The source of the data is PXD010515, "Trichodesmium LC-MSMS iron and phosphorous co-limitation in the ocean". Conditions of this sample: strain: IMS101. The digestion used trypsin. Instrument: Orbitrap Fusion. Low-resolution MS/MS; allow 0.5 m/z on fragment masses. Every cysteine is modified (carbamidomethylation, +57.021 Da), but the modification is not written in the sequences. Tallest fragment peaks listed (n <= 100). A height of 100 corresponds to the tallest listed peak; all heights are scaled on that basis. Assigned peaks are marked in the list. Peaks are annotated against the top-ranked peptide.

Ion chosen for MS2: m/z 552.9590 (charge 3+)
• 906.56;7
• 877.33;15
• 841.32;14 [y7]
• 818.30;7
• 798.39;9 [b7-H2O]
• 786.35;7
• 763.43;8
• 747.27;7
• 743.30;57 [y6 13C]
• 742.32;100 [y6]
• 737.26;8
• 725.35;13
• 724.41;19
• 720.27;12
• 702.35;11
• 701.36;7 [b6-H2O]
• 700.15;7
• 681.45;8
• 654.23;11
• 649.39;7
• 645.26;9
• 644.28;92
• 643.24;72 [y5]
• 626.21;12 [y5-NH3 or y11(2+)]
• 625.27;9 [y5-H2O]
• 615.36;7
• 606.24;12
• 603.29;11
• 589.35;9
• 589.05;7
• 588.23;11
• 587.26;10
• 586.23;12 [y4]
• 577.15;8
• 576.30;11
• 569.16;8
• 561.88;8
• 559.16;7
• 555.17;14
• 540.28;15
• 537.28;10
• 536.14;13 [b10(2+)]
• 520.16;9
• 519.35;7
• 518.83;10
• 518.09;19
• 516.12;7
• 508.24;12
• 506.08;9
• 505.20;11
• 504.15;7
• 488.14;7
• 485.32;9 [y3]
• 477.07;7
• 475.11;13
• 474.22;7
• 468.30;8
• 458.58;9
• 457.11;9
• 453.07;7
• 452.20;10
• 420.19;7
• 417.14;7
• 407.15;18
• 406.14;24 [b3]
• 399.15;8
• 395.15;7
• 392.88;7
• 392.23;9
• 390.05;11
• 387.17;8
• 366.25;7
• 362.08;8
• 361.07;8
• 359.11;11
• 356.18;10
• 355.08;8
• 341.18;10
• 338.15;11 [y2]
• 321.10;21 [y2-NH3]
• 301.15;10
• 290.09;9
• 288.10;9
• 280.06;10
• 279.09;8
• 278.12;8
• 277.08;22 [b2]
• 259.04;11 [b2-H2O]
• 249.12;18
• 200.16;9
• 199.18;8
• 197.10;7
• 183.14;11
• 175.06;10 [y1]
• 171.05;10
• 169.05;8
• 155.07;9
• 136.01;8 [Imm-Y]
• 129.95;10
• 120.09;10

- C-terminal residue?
  Arginine (R)

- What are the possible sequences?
  1. FEEILSPVVGTFYR	confident, 99%